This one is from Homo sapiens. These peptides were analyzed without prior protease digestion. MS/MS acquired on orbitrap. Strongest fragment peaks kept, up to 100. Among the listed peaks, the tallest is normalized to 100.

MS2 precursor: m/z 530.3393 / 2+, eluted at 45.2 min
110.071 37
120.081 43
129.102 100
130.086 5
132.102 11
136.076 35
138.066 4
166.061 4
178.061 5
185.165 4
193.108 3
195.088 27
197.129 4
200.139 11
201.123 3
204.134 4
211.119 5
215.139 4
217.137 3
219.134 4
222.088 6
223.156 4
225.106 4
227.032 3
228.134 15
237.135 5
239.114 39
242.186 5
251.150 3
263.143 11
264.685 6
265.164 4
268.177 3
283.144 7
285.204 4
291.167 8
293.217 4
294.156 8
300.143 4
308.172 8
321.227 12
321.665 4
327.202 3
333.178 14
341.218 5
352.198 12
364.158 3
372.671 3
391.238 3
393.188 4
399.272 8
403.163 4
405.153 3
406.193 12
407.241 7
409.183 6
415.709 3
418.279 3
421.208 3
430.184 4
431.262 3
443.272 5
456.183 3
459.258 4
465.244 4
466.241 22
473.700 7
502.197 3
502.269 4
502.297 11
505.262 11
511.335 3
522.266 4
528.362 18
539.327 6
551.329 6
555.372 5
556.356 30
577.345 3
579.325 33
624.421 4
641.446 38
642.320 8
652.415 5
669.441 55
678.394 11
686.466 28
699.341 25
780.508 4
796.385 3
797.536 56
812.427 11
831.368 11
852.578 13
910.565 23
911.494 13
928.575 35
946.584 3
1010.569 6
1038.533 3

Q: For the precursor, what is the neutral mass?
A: 1058.664 Da, where the mass equals 2 times (m/z − 1.00728).

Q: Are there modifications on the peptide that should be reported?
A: No, nothing to report.

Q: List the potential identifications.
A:
#1 KRSAILKMI - 99%

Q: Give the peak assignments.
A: {"y1": 132.102, "y2": 263.143, "y3": 391.238, "b2": 285.204, "b4": 443.272, "b5": 556.356, "b6": 669.441, "b7": 797.536, "b7^2": 399.272, "b8": 928.575, "b2-17": 268.177, "b5-17": 539.327, "b6-17": 652.415, "b7-17": 780.508, "b8-18": 910.565, "a5": 528.362, "a6": 641.446}

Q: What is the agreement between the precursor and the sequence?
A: With a calculated m/z of 530.3390, the error comes to +0.6 ppm.

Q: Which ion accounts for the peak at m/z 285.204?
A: m/z 285.204 is b2: the first 2 residues (KR), charge 1+.

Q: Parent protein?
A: Allograft inflammatory factor 1 (AIF1, P55008), residues 113 to 121.

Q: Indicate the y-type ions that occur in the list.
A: y1, y2 and y3.